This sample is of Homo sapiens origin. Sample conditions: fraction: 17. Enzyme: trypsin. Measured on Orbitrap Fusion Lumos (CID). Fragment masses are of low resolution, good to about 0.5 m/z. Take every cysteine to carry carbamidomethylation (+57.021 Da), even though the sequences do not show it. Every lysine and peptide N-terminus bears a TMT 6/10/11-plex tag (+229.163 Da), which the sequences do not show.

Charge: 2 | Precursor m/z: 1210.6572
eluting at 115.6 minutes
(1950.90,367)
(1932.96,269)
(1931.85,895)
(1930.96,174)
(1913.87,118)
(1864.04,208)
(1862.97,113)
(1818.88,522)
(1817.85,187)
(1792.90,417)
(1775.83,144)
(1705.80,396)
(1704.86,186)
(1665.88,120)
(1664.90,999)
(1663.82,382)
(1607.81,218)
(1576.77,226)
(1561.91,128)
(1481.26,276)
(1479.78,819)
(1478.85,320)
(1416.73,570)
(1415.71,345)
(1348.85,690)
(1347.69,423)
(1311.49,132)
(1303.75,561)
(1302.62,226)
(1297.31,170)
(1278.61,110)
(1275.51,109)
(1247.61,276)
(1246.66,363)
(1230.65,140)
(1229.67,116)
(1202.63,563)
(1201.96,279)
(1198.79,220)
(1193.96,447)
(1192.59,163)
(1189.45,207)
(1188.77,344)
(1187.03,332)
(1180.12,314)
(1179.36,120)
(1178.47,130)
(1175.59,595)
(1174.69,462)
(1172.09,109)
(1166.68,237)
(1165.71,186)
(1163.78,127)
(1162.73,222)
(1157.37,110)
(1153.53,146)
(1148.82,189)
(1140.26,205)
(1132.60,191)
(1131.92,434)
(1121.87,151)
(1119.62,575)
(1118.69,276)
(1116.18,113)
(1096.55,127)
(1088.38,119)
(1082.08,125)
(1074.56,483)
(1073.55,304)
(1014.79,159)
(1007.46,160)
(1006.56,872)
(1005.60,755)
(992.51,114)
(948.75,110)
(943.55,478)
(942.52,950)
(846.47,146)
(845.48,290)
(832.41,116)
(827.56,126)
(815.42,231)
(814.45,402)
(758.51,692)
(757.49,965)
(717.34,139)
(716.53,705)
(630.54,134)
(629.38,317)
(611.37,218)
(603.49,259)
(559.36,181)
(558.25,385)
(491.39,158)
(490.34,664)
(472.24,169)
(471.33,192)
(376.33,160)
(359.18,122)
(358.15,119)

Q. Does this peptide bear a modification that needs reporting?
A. No, none.

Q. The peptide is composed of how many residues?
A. Peptide length = 17 residues.

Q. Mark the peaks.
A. y1 (376.33); y2 (490.34); y3 (603.49); y4 (716.53); y5 (845.48); y6 (1005.60); y7 (1118.69); y8 (1246.66); y9 (1347.69); y10 (1478.85); y12 (1663.82); y12++ (832.41); y14 (1862.97); b2 (471.33); b3 (558.25); b4 (629.38); b5 (757.49); b6 (814.45); b7 (942.52); b8 (1073.55); b9 (1174.69); b10 (1302.62); b11 (1415.71); b13 (1704.86); b14 (1817.85); b15 (1930.96); y1-NH3 (359.18); y5-H2O (827.56); y8-NH3 (1229.67); b4-H2O (611.37); precursor-H2O++ (1201.96); precursor-NH3++ (1202.63); y2 iso1 (491.39); b3 iso1 (559.36); b4 iso1 (630.54); y4 iso1 (717.34); b6 iso1 (815.42); y5 iso1 (846.47); b7 iso1 (943.55); y8 iso1 (1247.61)

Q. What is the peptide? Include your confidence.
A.
1. QLSAQGQMTQLCELINK (0.99)

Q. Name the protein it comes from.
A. COP9 signalosome complex subunit 3 (COPS3, Q9UNS2), residues 14 to 30.

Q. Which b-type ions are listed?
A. b2, b3, b4, b5, b6, b7, b8, b9, b10, b11, b13, b14 and b15.